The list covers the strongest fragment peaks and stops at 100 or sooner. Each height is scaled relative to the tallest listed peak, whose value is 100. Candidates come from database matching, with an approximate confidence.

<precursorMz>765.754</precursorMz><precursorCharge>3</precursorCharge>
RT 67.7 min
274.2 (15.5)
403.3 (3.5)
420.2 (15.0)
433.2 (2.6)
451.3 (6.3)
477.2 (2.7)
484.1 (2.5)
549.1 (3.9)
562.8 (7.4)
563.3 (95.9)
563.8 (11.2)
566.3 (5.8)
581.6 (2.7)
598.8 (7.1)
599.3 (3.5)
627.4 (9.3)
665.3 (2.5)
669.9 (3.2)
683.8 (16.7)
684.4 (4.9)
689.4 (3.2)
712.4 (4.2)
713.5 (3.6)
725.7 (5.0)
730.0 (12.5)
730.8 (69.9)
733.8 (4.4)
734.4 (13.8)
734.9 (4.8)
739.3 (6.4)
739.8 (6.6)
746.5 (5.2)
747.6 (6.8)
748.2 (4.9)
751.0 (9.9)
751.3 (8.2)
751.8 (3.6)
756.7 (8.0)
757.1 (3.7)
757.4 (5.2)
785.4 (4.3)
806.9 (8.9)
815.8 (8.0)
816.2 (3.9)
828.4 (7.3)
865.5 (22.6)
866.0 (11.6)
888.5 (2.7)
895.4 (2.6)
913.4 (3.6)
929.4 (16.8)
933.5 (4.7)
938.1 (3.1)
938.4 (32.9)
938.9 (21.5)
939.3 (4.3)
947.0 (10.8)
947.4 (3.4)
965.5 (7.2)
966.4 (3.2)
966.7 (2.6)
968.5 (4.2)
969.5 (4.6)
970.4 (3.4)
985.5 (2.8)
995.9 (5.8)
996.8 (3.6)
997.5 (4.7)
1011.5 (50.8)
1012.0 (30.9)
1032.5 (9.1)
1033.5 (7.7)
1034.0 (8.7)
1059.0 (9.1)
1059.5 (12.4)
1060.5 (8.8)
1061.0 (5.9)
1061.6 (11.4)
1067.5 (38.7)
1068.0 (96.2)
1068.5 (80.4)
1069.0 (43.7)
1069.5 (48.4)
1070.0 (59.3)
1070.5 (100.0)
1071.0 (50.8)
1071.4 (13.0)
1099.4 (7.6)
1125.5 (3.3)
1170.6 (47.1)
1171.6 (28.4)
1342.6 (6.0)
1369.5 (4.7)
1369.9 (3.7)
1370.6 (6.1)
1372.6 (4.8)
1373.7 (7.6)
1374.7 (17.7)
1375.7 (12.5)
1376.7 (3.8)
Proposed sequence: [TMTpro]-DTK[TMTpro]GDAGLTYVYEVR (almost certain)
Modifications: a TMTpro tag on the N-terminus and a TMTpro tag on K3; Molecular formula: C90[13C]14H165N21[15N]4O32; Monoisotopic mass: 2294.2404 Da; Matched intensity: 29%; Bonds covered: 11 of 14; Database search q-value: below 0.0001; Protein match: Ring canal kelch-like protein (KY5_0169, A0A291Q108); Residues: 208-222; Organism: Streptomyces formicae; Observed mass: 2294.240 Da
Assignments:
ion	m/z
y2	274.2
y3	403.3
b1	420.2
b5^2	563.3
y4	566.3
b7^2	627.4
y5	665.3
b8^2	683.8
b9^2	734.4
b10-H2O^2	806.9
b10^2	816.2
y6	828.4
b11^2	865.5
y7	929.4
y14^2	938.4
b12^2	947.0
b13^2	1011.5
b14^2	1061.0
b5	1125.5
y10	1170.6
y10 13C	1171.6
y12	1342.6

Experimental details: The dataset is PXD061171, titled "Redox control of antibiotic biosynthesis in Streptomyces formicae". The sample was taken from Streptomyces formicae. Sample conditions: material: whole-cell biomass; medium: SFM agar; time: 5 days growth. The peptides come from proteins digested with trypsin. Data were collected with CID fragmentation on Orbitrap Eclipse. Fragment m/z values are accurate only to about 0.5.